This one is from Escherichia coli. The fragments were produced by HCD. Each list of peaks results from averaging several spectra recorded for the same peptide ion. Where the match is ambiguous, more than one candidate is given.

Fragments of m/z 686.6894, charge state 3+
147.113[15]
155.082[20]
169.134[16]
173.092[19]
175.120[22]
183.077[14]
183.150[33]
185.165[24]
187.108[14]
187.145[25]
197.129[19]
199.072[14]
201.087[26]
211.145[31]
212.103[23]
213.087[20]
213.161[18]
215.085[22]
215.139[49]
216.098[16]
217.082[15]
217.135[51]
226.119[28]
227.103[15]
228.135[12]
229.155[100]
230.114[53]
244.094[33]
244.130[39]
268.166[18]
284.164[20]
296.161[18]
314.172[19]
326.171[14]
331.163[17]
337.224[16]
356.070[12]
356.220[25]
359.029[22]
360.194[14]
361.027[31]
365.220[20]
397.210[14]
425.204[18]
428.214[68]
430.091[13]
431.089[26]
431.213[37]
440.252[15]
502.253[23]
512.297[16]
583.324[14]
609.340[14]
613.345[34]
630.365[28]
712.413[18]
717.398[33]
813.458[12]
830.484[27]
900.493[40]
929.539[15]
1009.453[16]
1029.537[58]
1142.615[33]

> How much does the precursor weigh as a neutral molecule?
2057.046 Da, from (m/z − 1.00728) × 3.

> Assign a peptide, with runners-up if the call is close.
EALELMTQIESTVTSLHR
Assignment confidence: almost certain, 99%

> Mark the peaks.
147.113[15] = unassigned
155.082[20] = unassigned
169.134[16] = unassigned
173.092[19] = a2+
175.120[22] = y1+
183.077[14] = b2-H2O+
183.150[33] = unassigned
185.165[24] = unassigned
187.108[14] = unassigned
187.145[25] = unassigned
197.129[19] = unassigned
199.072[14] = unassigned
201.087[26] = b2+
211.145[31] = unassigned
212.103[23] = unassigned
213.087[20] = unassigned
213.161[18] = unassigned
215.085[22] = unassigned
215.139[49] = unassigned
216.098[16] = unassigned
217.082[15] = unassigned
217.135[51] = unassigned
226.119[28] = unassigned
227.103[15] = unassigned
228.135[12] = unassigned
229.155[100] = unassigned
230.114[53] = unassigned
244.094[33] = unassigned
244.130[39] = unassigned
268.166[18] = unassigned
284.164[20] = unassigned
296.161[18] = b3-H2O+
314.172[19] = b3+
326.171[14] = unassigned
331.163[17] = unassigned
337.224[16] = unassigned
356.070[12] = unassigned
356.220[25] = internal-LEL
359.029[22] = unassigned
360.194[14] = unassigned
361.027[31] = unassigned
365.220[20] = unassigned
397.210[14] = unassigned
425.204[18] = b4-H2O+
428.214[68] = unassigned
430.091[13] = unassigned
431.089[26] = unassigned
431.213[37] = internal-IEST
440.252[15] = unassigned
502.253[23] = unassigned
512.297[16] = y4+
583.324[14] = unassigned
609.340[14] = unassigned
613.345[34] = y5+
630.365[28] = unassigned
712.413[18] = y6+
717.398[33] = unassigned
813.458[12] = y7+
830.484[27] = unassigned
900.493[40] = y8+
929.539[15] = unassigned
1009.453[16] = unassigned
1029.537[58] = b9+
1142.615[33] = y10+

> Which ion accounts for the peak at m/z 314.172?
The peak at m/z 314.172 is assigned to b3+, which represents the first 3 residues (EAL), charge 1+.

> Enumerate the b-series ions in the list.
b2, b3 and b9.